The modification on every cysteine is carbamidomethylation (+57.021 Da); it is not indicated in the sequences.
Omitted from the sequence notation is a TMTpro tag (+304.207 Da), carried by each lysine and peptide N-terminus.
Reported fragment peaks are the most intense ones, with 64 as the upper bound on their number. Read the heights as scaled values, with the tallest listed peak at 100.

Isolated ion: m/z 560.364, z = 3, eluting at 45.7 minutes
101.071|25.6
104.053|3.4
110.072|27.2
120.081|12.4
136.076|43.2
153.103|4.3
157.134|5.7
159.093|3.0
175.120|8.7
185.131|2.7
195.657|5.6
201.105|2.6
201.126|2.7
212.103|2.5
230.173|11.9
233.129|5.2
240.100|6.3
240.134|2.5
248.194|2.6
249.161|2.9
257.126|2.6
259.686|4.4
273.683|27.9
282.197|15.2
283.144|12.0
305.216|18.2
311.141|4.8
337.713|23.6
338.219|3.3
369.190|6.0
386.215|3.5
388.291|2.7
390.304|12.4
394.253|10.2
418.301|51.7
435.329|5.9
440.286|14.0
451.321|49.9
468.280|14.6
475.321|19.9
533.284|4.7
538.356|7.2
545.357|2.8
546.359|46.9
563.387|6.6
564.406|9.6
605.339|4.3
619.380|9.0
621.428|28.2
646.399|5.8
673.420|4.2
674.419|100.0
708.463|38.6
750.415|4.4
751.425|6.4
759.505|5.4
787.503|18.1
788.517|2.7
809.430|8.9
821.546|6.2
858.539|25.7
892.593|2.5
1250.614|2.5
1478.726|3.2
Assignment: IQQLAISGLK, probability 99%
Mods: only the fixed ones
Molecular formula: C64[13C]14H137N15[15N]4O20
Calculated monoisotopic mass: 1678.0638 Da
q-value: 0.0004
Measured neutral mass: 1678.070 Da
Residues whose order the peaks leave open: none
Peak labels: 451.32 (y1), 564.41 (y2), 621.43 (y3), 708.46 (y4), 821.55 (y5), 418.30 (b1), 546.36 (b2), 674.42 (b3), 787.50 (b4), 858.54 (b5), 390.30 (a1), 759.51 (a4), 157.13 (int LA-CO), 185.13 (int LA), 201.13 (int IS), 257.13 (int QQ), 101.07 (Imm-Q), 305.22 (whole tag)

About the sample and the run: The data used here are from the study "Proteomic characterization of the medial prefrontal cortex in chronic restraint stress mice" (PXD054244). Sample source (organism): Mus musculus. The sample: material: medial prefrontal cortex. The protease here was trypsin. The instrument was Orbitrap Fusion Lumos.